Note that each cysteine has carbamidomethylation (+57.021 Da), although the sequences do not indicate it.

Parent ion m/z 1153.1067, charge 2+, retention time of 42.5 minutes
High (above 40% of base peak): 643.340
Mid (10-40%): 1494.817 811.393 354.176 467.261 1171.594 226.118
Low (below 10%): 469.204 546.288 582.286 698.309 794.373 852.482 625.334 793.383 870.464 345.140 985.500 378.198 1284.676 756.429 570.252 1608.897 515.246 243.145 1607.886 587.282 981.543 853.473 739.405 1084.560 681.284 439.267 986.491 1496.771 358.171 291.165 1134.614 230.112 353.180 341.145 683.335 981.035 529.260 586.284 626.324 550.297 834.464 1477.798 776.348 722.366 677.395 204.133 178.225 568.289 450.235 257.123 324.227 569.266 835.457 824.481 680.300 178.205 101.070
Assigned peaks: 204.133 y2, 291.165 y3, 378.198 y4, 546.288 y6, 643.340 y7, 756.429 y8, 870.464 y9, 985.500 y10, 1084.560 y11, 1171.594 y12, 1284.676 y13, 1494.817 y15, 1607.886 y16, 981.035 y19²⁺, 230.112 b2, 345.140 b3, 570.252 b5, 698.309 b6, 811.393 b7, 1134.614 b10, 529.260 y6-NH3, 625.334 y7-H2O, 1477.798 y15-NH3, 680.300 b6-H2O, 681.284 b6-NH3, 793.383 b7-H2O, 794.373 b7-NH3, 226.118 int(PQ), 257.123 int(QQ), 324.227 int(LPI), 341.145 int(QDP), 353.180 int(PPAS), 354.176 int(PQQ), 467.261 int(PQQL), 469.204 int(QDPQ), 677.395 int(PQQLPI), 101.070 Q immonium, 981.543 y19²⁺ isotope, 986.491 y10 isotope, 1608.897 y16 isotope
Peptide matches:
* TQDPQQLPIISVDNLPPASSGK: 0.99
PTMs: none; Monoisotopic mass: 2304.1961 Da; Share of listed intensity explained: 83%; Cleavages seen: 16 of 21; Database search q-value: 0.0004; Residues the ladder does not order: T1-Q2, P4-Q5, P8-I9, P17-A18, G21-K22

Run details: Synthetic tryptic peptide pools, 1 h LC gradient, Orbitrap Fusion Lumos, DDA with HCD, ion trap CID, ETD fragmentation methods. Experimental condition: run type: standard; material: synthetic tryptic peptide pool. Fragmentation method: HCD. These are synthetic peptides, not a digest.